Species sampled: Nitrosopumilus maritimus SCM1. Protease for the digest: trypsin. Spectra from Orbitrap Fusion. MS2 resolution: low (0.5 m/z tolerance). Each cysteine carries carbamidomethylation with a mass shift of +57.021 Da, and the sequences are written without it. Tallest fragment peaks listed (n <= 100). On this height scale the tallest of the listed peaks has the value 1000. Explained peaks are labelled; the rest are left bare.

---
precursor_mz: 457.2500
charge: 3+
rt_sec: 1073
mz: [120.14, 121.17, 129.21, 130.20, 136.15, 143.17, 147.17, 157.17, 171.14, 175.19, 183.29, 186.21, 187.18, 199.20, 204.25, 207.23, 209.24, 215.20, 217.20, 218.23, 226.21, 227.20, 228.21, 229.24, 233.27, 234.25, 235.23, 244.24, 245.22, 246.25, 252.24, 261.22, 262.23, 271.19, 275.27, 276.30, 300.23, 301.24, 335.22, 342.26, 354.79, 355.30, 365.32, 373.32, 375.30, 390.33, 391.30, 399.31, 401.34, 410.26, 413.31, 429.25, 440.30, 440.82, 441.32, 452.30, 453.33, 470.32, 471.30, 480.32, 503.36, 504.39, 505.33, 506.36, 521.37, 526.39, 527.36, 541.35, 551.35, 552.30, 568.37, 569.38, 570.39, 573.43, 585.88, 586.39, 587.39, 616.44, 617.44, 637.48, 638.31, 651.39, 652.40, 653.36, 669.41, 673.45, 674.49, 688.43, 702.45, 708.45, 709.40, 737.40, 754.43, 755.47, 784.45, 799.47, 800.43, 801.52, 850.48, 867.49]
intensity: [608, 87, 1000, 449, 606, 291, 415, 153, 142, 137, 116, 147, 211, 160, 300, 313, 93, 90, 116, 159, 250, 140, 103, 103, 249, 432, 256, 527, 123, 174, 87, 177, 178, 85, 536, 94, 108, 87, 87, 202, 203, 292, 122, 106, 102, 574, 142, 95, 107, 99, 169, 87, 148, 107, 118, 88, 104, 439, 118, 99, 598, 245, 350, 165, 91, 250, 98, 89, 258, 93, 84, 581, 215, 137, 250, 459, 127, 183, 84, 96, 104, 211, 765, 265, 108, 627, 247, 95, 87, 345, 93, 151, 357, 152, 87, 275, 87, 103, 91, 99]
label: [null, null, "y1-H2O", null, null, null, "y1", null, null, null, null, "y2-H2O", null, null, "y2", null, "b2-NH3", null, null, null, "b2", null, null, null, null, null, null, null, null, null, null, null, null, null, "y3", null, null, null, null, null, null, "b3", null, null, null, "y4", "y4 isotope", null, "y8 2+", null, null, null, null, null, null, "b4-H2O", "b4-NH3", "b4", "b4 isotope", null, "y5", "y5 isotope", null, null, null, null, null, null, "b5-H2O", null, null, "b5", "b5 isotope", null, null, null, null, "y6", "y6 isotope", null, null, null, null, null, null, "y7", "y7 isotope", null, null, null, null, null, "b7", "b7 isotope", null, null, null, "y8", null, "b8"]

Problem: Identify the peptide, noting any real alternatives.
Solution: KPEDVQGLIDAGK [near certain, 99%]

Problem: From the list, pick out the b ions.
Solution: b2, b3, b4, b5, b7 and b8.

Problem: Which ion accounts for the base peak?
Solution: The identity of the m/z 129.21 peak is y1-H2O: the last residue (K), charge 1+ after loss of water.

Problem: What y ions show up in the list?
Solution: y1, y2, y3, y4, y5, y6, y7 and y8.

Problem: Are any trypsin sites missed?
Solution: No missed cleavages.